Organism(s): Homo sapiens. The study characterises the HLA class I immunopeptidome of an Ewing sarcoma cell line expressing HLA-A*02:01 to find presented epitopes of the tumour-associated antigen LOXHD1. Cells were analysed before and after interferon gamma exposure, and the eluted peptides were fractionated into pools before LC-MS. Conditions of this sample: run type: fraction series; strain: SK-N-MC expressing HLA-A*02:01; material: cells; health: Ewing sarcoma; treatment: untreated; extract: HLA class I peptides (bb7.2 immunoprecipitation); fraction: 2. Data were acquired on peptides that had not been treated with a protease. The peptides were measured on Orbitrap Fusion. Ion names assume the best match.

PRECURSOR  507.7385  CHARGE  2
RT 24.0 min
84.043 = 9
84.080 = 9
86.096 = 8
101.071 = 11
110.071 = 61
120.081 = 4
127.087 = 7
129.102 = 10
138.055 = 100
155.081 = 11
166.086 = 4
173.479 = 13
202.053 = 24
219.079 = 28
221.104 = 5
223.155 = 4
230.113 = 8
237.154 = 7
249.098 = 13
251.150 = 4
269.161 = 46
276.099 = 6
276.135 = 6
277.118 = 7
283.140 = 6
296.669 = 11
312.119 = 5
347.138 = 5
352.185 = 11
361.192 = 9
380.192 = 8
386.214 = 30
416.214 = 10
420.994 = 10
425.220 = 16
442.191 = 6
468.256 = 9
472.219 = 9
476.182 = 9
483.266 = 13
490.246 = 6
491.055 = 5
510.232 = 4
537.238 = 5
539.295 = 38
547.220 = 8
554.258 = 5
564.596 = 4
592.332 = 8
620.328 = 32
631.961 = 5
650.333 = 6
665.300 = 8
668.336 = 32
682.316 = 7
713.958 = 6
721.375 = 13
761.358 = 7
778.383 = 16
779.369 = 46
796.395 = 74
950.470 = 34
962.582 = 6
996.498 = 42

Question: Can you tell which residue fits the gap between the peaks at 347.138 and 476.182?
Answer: The gap amounts to 129.044; the matching residue is glutamate (E) at residue mass 129.043.

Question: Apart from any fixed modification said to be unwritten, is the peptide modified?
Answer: Yes. What should be reported: oxidation on M2.

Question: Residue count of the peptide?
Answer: It has 9 residues.

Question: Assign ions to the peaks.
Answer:
m/z 84.043: immonium E-H2O
m/z 86.096: immonium L/I
m/z 101.071: immonium Q
m/z 110.071: immonium H
m/z 155.081: b2-CH4SO
m/z 219.079: b2
m/z 251.150: y2-H2O
m/z 269.161: y2
m/z 276.099: int(M(ox)Q)
m/z 283.140: b3-CH4SO
m/z 347.138: b3
m/z 380.192: y3-NH3
m/z 442.191: b8²⁺
m/z 468.256: y4
m/z 472.219: y8²⁺
m/z 476.182: b4
m/z 539.295: y5
m/z 547.220: b5
m/z 554.258: b6-CH4SO
m/z 668.336: y6
m/z 682.316: b7-CH4SO
m/z 778.383: y7-H2O
m/z 779.369: y7-NH3
m/z 796.395: y7

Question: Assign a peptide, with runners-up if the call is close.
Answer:
1. AM(ox)QEAAQHL (confidence 99%)

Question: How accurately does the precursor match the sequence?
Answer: Referenced to the computed m/z of 507.7373, the error is +2.4 ppm.

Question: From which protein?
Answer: tRNA pseudouridine synthase-like 1 (PUSL1, Q8N0Z8), residues 164 to 172.

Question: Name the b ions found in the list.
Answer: b2, b3, b4, b5 and b8.